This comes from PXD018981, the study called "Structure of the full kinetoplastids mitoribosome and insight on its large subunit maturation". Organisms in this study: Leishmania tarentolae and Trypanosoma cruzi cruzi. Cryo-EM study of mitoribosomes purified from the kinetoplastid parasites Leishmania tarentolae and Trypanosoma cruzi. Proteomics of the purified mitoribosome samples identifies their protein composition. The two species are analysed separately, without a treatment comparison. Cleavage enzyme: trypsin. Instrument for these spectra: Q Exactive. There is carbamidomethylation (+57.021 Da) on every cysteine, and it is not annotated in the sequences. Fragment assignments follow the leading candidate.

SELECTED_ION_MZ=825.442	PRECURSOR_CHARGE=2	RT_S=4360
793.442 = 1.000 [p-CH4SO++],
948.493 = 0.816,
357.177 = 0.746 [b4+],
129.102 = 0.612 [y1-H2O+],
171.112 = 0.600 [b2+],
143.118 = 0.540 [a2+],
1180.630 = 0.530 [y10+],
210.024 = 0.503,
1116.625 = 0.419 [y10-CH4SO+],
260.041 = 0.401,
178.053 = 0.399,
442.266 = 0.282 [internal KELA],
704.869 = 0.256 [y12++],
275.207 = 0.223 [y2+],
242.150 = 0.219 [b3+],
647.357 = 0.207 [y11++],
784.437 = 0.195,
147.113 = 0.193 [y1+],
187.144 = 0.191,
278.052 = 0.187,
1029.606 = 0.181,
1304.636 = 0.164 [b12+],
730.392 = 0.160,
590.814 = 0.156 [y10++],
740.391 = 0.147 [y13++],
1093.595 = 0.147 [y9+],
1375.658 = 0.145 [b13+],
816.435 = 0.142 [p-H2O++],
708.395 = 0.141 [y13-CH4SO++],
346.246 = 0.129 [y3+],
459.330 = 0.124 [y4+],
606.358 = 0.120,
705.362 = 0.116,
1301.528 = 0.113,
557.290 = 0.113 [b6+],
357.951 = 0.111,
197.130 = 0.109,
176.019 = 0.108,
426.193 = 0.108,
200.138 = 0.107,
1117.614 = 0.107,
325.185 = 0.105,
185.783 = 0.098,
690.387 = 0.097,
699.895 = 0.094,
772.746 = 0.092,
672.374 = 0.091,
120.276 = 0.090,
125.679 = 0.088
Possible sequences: {"GLADISTEM(+15.99)KELAKK": 0.99}
Modifications: oxidation on M9; Formula: C70H124N18O25S; Order not fixed by the main ion series: G1-L2, T7-E11